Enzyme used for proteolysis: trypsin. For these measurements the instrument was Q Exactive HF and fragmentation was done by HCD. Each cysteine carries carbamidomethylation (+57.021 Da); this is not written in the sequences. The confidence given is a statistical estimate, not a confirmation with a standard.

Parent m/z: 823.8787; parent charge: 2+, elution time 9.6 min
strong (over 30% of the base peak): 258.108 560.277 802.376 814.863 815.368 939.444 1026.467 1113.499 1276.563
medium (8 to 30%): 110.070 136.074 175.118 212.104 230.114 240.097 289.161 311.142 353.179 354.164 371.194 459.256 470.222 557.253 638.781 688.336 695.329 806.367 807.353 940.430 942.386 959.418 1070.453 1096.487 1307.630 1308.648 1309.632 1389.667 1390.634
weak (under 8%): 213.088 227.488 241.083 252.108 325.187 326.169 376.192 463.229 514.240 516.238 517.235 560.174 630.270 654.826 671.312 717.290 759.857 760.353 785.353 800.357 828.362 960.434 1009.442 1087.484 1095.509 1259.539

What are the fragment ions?
y1+ +R = 175.118 | y3+ +GG = 289.161 | y4+ +S = 376.192 | y5+ +S = 463.229 | y6+ +P = 560.277 | y7+ +Q = 688.336 | y8+ +N = 802.376 | y9+ +H = 939.444 | y9++ = 470.222 | y10+ +S = 1026.467 | y11+ +S = 1113.499 | y11++ = 557.253 | y12+ +Y = 1276.563 | y12++ = 638.781 | y13+ +I = 1389.667 | y13++ = 695.329 | y14++ +E = 759.857 | b2+ +QE = 258.108 | b3+ +I = 371.194 | b8+ = 959.418 | b9+ +Q = 1087.484 | y7-NH3+ = 671.312 | y8-NH3+ = 785.353 | y10-NH3+ = 1009.442 | y11-NH3+ = 1096.487 | y12-NH3+ = 1259.539 | y12-NH3++ = 630.270 | b2-H2O+ = 240.097 | b2-NH3+ = 241.083 | b3-H2O+ = 353.179 | b3-NH3+ = 354.164 | b4-H2O+ = 516.238 | b4-NH3+ = 517.235 | b7-NH3+ = 828.362 | b8-NH3+ = 942.386 | b9-NH3+ = 1070.453 | a2+ = 230.114 | p-H2O++ = 814.863 | p-NH3++ = 815.368 | int(HN) = 252.108 | Imm-H = 110.070 | Imm-Y = 136.074 | y14++ 13C = 760.353

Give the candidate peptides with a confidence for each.
QEIYSSHNQPSSGGR
Certainty: 99%

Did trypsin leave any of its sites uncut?
None.